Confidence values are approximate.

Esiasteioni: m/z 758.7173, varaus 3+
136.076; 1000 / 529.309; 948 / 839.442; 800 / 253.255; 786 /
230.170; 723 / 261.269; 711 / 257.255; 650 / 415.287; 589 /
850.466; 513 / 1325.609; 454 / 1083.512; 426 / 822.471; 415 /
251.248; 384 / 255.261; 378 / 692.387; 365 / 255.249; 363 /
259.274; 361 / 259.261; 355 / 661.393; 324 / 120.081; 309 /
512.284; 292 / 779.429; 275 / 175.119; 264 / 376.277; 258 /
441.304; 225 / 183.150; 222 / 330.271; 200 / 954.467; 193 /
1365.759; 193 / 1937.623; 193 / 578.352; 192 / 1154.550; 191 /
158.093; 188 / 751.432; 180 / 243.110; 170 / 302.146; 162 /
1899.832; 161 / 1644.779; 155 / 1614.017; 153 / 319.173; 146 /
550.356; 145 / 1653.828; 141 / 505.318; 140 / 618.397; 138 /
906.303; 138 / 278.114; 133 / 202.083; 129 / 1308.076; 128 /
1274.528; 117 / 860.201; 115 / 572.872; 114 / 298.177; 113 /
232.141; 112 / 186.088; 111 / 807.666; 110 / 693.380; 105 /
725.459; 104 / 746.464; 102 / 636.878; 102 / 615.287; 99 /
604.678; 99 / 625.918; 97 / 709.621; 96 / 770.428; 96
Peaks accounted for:
y1 175.119
y2 232.141
y3 319.173
y5 529.309
y7 839.442
y8 954.467
y9 1083.512
y10 1154.550
y12 1325.609
b2 415.287
b3 578.352
b4 692.387
b5 779.429
b6 850.466
y1-NH3 158.093
y3-NH3 302.146
y5-NH3 512.284
a3 550.356
a5 751.432
a6 822.471
NA internal 186.088
NS internal 202.083
GNA internal 243.110
YN internal 278.114
PLS internal 298.177
F immonium 120.081
Y immonium 136.076
cleaved tag 230.170
Suggested sequence: GK(+229.16)YNSAVGNAEDFYPLSGR (99%)
PTMs: a TMT 6/10/11-plex tag on K2
Molecular formula: C98[13C]4H153N26[15N]O32
Error: +0.9 ppm
Bond coverage: 14 of 18
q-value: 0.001
Protein: Uncharacterized protein (MGAL_10B048265, A0A8B6FMY9)
Organism: Mytilus galloprovincialis
Precursor neutral mass: 2273.130 Da
Order taken from the database: G1-K2, G8-N9, F13-Y14, P15-L16

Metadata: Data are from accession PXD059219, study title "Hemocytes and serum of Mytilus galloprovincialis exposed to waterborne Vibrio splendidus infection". The sample under study is from Mytilus galloprovincialis. Experimental condition: run type: fraction series; material: hemocytes; tmt mix: 5 control and 5 Vibrio splendidus infected pools; fraction: high pH fraction 4. The proteins were cleaved with trypsin. The spectra were recorded on LTQ Orbitrap Elite.